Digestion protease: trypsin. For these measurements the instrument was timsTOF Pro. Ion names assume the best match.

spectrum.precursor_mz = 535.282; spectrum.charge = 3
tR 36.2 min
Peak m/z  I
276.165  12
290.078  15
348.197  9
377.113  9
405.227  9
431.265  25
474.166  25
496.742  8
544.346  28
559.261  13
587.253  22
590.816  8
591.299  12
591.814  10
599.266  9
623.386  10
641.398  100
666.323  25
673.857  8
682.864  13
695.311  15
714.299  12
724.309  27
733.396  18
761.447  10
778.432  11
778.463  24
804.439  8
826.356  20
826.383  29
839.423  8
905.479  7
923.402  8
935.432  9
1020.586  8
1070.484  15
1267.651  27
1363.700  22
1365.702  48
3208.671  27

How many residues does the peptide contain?
Peptide length = 15 residues.

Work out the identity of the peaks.
| m/z | ion |
|---|---|
| 377.113 | int. SC(cam)E |
| 405.227 | int. HPLG |
| 431.265 | y5 |
| 474.166 | int. PSC(cam)E |
| 544.346 | y6 |
| 587.253 | int. PSC(cam)EI |
| 590.816 | y11 2+ |
| 641.398 | y7 |
| 673.857 | y13-H2O 2+ |
| 682.864 | y13 2+ |
| 724.309 | int. PSC(cam)EIH |
| 761.447 | y8-NH3 |
| 778.463 | y8 |
| 826.383 | b7 |
| 1020.586 | y10 |
| 1267.651 | y12 |

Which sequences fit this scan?
(pyro)-QKPSC(cam)EIHPLGIGGK (99%)

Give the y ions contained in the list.
y5, y6, y7, y8, y10, y11, y12 and y13.

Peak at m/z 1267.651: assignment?
m/z 1267.651 is y12: the last 12 residues (SCEIHPLGIGGK), charge 1+.